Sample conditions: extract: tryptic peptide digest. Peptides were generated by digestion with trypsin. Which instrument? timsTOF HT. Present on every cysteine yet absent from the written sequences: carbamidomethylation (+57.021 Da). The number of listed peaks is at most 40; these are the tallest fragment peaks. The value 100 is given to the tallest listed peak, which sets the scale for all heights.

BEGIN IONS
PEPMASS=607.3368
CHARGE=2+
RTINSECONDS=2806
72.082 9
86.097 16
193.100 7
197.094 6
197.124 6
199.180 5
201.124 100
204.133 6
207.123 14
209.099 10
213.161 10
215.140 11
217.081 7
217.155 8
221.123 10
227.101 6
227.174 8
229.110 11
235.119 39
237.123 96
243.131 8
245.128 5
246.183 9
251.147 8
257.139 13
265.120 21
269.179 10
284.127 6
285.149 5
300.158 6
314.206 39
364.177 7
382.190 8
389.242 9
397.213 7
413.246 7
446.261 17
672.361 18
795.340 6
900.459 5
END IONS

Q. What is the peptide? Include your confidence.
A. SLLVEPEGLEK
How sure: 99%

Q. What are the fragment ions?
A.
72.082 immonium V
86.097 immonium L/I
201.124 b2+
284.127 internal-PEG
300.158 internal-EGL
314.206 b3+
389.242 y3+
446.261 y4+
672.361 y6+
900.459 y8+